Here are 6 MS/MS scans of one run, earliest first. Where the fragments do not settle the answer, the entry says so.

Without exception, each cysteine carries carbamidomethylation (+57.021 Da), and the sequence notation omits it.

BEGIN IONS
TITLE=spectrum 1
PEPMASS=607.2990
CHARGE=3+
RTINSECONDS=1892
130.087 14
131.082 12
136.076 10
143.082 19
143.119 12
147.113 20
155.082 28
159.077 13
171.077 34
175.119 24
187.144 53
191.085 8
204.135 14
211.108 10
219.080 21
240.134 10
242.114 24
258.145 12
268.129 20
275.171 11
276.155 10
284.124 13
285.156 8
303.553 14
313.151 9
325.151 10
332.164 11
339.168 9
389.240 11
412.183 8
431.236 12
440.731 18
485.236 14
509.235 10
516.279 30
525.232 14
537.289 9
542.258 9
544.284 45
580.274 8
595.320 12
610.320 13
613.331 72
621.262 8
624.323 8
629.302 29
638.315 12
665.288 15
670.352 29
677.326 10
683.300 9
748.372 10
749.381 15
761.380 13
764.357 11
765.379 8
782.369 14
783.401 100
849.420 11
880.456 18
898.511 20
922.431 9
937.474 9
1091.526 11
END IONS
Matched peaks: 147.113: y1+; 204.135: y2+; 275.171: y3+; 516.279: y6+; 613.331: y7+; 670.352: y8+; 783.401: y9+; 880.456: y10+; 440.731: y10++; 937.474: y11+; 159.077: b2+; 683.300: b8+; 130.087: y1-NH3+; 258.145: y3-NH3+; 665.288: b8-H2O+; 922.431: b11-H2O+; 131.082: a2+; 242.114: internal GPS; 268.129: internal P[Oxidation]GP; 284.124: internal GP[Oxidation]P[Oxidation]; 313.151: internal P[Oxidation]GAA; 325.151: internal GPP[Oxidation]G; 339.168: internal PP[Oxidation]GA; 412.183: internal P[Oxidation]GPSG; 509.235: internal P[Oxidation]GPP[Oxidation]GA; 525.232: internal P[Oxidation]P[Oxidation]GPSG
Candidates:
1. TGP[Oxidation]P[Oxidation]GPSGISGPP[Oxidation]GPP[Oxidation]GAAGK (0.35)
2. TGPP[Oxidation]GP[Oxidation]SGISGPP[Oxidation]GPP[Oxidation]GAAGK (0.35)
These differ only in where the modification sits.

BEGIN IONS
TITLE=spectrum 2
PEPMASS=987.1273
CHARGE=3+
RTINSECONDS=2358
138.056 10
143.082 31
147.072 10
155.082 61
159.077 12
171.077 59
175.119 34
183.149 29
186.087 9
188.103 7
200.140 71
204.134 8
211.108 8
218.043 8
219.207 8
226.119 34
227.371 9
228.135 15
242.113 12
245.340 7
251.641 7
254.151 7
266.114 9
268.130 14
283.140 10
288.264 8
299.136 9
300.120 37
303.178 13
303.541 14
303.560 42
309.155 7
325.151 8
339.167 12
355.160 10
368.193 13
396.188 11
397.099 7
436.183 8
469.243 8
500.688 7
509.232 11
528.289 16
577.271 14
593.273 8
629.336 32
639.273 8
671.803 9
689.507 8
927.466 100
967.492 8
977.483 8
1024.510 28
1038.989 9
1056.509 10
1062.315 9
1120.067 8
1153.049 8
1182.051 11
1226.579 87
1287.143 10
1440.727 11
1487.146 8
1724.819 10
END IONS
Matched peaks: 175.119: y1+; 303.178: y3+; 528.289: y6+; 629.336: y7+; 927.466: y10+; 1056.509: y11+; 1226.579: y13+; 155.082: b2+; 268.130: b3+; 325.151: b4+; 396.188: b5+; 593.273: b8-H2O+; 368.193: a5+; 226.119: internal GAP; 242.113: internal P[Oxidation]GA; 283.140: internal GPQ; 299.136: internal P[Oxidation]GQ; 300.120: internal GEP[Oxidation]; 339.167: internal PP[Oxidation]GA; 355.160: internal PAGE
Candidates:
1. GPP[Oxidation]GASGAPGPQGFQGPAGEP[Oxidation]GEP[Oxidation]GQTGPAGAR (0.35)

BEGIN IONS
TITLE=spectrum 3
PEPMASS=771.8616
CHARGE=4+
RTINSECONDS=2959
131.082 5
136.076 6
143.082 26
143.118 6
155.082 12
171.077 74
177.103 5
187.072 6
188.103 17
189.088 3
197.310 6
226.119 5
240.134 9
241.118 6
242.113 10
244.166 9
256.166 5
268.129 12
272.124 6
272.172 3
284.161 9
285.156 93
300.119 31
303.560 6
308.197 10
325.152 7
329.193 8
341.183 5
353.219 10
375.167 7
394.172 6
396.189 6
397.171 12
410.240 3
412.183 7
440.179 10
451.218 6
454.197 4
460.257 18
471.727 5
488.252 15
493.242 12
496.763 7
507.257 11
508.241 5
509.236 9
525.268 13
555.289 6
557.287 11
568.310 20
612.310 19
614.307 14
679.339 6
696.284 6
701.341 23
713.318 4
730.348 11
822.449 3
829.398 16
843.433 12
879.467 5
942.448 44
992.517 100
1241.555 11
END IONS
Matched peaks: 272.172: y2+; 329.193: y3+; 557.287: y5+; 614.307: y6+; 701.341: y7+; 829.398: y9+; 942.448: y10+; 471.727: y10++; 1241.555: y13+; 284.161: b3+; 341.183: b4+; 679.339: b8+; 143.118: a2+; 256.166: a3+
Candidates:
1. GLP[Oxidation]GPP[Oxidation]GAPGPQGFQGPP[Oxidation]GEP[Oxidation]GEP[Oxidation]GASGPMGPR (0.15)
2. GLP[Oxidation]GPP[Oxidation]GAP[Oxidation]GPQGFQGPPGEP[Oxidation]GEP[Oxidation]GASGPMGPR (0.15)
These differ only in where the modification sits.

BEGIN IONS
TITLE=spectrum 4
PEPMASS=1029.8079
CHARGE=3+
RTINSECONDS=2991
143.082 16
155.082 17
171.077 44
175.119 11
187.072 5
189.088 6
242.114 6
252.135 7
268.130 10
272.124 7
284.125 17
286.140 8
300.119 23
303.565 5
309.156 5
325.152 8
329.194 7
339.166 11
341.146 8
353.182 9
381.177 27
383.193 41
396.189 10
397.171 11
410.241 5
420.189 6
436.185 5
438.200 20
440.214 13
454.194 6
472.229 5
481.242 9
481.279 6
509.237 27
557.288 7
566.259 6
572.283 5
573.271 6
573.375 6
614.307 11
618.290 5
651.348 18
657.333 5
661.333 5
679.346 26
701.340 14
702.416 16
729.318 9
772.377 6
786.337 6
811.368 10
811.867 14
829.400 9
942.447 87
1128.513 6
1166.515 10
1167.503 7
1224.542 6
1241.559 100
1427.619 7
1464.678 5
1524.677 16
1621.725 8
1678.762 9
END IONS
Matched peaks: 175.119: y1+; 329.194: y3+; 557.288: y5+; 614.307: y6+; 701.340: y7+; 171.077: b2+; 284.125: b3+; 341.146: b4+; 438.200: b5+; 509.237: b6+; 566.259: b7+; 420.189: b5-H2O+; 143.082: a2+; 481.242: a6+; 242.114: internal SGP; 252.135: internal PGP; 268.130: internal P[Oxidation]GP; 300.119: internal P[Oxidation]GE; 339.166: internal P[Oxidation]GPA; 381.177: internal P[Oxidation]P[Oxidation]GP; 396.189: internal P[Oxidation]GPAG
Candidates:
1. GP[Oxidation]P[Oxidation]GPAGAPGPQGFQGNP[Oxidation]GEP[Oxidation]GEP[Oxidation]GVSGPMGPR (0.20)
2. GP[Oxidation]P[Oxidation]GPAGAP[Oxidation]GPQGFQGNP[Oxidation]GEPGEP[Oxidation]GVSGPMGPR (0.10)
These differ only in where the modification sits.

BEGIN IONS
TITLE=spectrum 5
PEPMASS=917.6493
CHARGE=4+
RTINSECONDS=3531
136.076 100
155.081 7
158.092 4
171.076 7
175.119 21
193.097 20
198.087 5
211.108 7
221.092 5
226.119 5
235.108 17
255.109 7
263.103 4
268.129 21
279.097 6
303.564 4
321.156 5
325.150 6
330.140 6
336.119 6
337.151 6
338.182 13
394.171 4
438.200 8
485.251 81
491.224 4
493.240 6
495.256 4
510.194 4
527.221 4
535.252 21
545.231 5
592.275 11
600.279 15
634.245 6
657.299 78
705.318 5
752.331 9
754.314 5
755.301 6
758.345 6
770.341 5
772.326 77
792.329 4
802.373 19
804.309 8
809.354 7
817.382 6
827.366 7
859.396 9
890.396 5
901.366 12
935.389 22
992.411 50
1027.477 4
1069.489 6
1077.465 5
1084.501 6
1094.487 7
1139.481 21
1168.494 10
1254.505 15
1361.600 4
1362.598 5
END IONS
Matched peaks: 175.119: y1+; 338.182: y2+; 485.251: y3+; 600.279: y4+; 657.299: y5+; 772.326: y6+; 935.389: y7+; 992.411: y8+; 1139.481: y9+; 1254.505: y10+; 330.140: b4+; 545.231: b6+; 770.341: b9+; 827.366: b10+; 1094.487: b13+; 1361.600: b16+; 158.092: y1-NH3+; 321.156: y2-NH3+; 754.314: y6-H2O+; 755.301: y6-NH3+; 255.109: b3-H2O+; 527.221: b6-H2O+; 752.331: b9-H2O+; 809.354: b10-H2O+; 1077.465: b13-NH3+; 155.081: internal GP; 171.076: internal P[Oxidation]G; 193.097: internal GY-CO; 211.108: internal PP[Oxidation]; 221.092: internal GY; 226.119: internal GPA; 235.108: internal DF-CO; 263.103: internal DF; 268.129: internal GPP[Oxidation]; 279.097: internal YD; 325.150: internal GPP[Oxidation]G; 336.119: internal GYD; 438.200: internal P[Oxidation]GP[Oxidation]PG; 493.240: internal PAGPP[Oxidation]G; 535.252: internal PP[Oxidation]GP[Oxidation]PG; 136.076: immonium Y; 1362.598: b16+ iso1
Candidates:
1. GSQGSQGPAGPP[Oxidation]GP[Oxidation]PGP[Oxidation]PGPP[Oxidation]GPSGGGYDFGYDGDFYR (0.10)
2. GSQGSQGPAGP[Oxidation]PGP[Oxidation]PGPP[Oxidation]GPP[Oxidation]GPSGGGYDFGYDGDFYR (0.10)
3. GSQGSQGPAGP[Oxidation]PGPP[Oxidation]GP[Oxidation]PGPP[Oxidation]GPSGGGYDFGYDGDFYR (0.10)
These differ only in where the modification sits.

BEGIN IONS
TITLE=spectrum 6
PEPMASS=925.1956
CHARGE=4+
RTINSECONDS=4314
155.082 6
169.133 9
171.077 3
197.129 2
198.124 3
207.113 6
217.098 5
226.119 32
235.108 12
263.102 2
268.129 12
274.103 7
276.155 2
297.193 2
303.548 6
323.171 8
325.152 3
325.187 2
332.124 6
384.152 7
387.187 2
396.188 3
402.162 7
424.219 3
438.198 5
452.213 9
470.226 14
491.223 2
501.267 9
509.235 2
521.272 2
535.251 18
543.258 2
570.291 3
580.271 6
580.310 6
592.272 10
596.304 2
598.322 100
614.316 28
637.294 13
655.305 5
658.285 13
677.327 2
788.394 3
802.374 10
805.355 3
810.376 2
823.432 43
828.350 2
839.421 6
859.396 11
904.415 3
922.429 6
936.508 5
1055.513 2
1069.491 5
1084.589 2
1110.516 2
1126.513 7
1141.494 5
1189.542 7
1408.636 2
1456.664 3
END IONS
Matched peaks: 276.155: y2+; 501.267: y4+; 598.322: y5+; 823.432: y7+; 936.508: y8+; 274.103: b3+; 402.162: b5+; 655.305: b8+; 922.429: b11+; 1189.542: b14+; 1456.664: b17+; 387.187: y3-NH3+; 580.310: y5-H2O+; 384.152: b5-H2O+; 580.271: b7-H2O+; 637.294: b8-H2O+; 904.415: b11-H2O+; 155.082: internal GP; 169.133: internal PV-CO; 171.077: internal P[Oxidation]G; 197.129: internal PV; 198.124: internal PQ-CO; 207.113: internal FS-CO; 217.098: internal FS-H2O; 226.119: internal PQ; 235.108: internal FS; 263.102: internal FD; 268.129: internal GPP[Oxidation]; 323.171: internal PQP; 325.152: internal GPP[Oxidation]G; 325.187: internal AGPV; 396.188: internal PPSGG; 438.198: internal P[Oxidation]GP[Oxidation]PG; 452.213: internal PPQE; 521.272: internal PVGPP[Oxidation]G; 535.251: internal PP[Oxidation]GP[Oxidation]PG; 543.258: internal PPSGGF; 677.327: internal PQPPQE
Candidates:
1. TGDAGPVGPP[Oxidation]GP[Oxidation]PGP[Oxidation]PGP[Oxidation]PGPPSGGFDFSFLPQPPQEK (0.05)
2. TGDAGPVGP[Oxidation]PGPP[Oxidation]GP[Oxidation]PGP[Oxidation]PGPPSGGFDFSFLPQPPQEK (0.05)
3. TGDAGPVGP[Oxidation]PGP[Oxidation]PGPP[Oxidation]GP[Oxidation]PGPPSGGFDFSFLPQPPQEK (0.05)
4. TGDAGPVGP[Oxidation]PGP[Oxidation]PGP[Oxidation]PGPP[Oxidation]GPPSGGFDFSFLPQPPQEK (0.05)
These differ only in where the modification sits.

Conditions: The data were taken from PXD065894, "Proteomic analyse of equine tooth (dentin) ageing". The material is from Equus caballus. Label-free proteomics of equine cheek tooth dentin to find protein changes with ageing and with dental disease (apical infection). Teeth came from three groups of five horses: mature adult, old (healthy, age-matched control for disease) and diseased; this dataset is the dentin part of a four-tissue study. The sample: material: dentin. The protein sample was treated with trypsin for digestion. The instrument in this experiment was Q Exactive HF.